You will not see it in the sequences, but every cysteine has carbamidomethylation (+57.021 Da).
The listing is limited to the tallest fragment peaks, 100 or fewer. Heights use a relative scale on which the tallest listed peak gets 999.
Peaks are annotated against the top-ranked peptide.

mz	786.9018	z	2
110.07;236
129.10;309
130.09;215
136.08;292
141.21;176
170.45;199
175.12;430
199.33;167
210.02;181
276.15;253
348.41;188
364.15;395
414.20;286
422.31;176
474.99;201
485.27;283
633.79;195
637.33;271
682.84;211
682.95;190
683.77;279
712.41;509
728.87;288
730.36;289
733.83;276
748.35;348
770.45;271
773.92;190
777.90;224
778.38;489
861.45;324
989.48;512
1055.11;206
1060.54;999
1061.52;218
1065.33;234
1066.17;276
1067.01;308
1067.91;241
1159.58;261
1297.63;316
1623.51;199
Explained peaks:
* 276.15 = y2 +EK
* 748.35 = y6
* 861.45 = y7 +L
* 989.48 = y8 +Q
* 1060.54 = y9 +A
* 1159.58 = y10 +V
* 637.33 = y11++ +N
* 730.36 = y13++ +GE
* 414.20 = b4
* 1297.63 = b12
* 129.10 = y1-H2O
* 130.09 = y1-NH3
* 777.90 = p-H2O++
* 778.38 = p-NH3++
Proposed peptide: LGENVAQLSNRDEK (99%)
Precursor error: -0.8 ppm
Intensity explained: 42%
Backbone bonds with an ion: 8 of 13
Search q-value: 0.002

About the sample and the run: The specimen is from Marchantia polymorpha. Experimental condition: run type: fraction series; material: thallus with rhizoids; pooled conditions: Tak-1, Tak-2, Mpfer-1, Mpmri-1; extract: strong cation exchange fractionation; fraction: SCX fraction 8. The digest was prepared with trypsin. These are HCD spectra acquired on Q Exactive Plus.